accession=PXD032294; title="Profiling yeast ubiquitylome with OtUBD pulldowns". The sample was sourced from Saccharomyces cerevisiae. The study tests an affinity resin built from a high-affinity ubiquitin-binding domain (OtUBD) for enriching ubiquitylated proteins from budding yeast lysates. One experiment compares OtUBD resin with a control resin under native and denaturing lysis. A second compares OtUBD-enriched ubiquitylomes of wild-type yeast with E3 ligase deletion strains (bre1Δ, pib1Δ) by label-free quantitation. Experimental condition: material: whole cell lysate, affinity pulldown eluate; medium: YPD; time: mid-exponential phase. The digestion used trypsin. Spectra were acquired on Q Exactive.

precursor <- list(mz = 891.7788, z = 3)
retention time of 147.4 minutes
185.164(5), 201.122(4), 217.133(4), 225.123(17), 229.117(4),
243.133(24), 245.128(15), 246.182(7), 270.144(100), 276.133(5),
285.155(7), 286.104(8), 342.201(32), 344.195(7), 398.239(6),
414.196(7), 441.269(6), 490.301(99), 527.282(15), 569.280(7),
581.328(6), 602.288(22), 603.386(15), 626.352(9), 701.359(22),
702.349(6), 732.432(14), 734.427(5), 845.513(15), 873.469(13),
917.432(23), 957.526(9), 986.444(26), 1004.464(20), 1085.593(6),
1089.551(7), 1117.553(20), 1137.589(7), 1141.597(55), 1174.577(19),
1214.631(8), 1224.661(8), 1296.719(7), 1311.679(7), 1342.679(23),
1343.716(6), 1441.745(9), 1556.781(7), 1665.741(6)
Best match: RASATDVTDSLGSTSSEYIEIPFVK
Assignment confidence: very high
Mods: none | Molecular formula: C116H185N29O43 | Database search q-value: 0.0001 | From protein: Choline kinase (CKI1, P20485) | Residues: 83-107 | Neutral mass: 2672.315 Da | Order taken from the database: R1-D6, T8-D9, S13-T14, S16-E17, P22-F23, V24-K25
Peak assignments: 490.30 = y4; 986.44 = b10-H2O; 243.13 = internal IE; 917.43 = b9; 602.29 = b6; 701.36 = b7; 1004.46 = b10; 1117.55 = b11; 1174.58 = b12; 225.12 = internal IE-H2O; 603.39 = y5; 845.51 = y7; 245.13 = internal PF; 732.43 = y6; 1224.66 = y10; 246.18 = y2; 1556.78 = y14; 1089.55 = a11; 344.20 = internal PFV; 1311.68 = y11; 1665.74 = b17; 217.13 = internal PF-CO; 201.12 = internal VT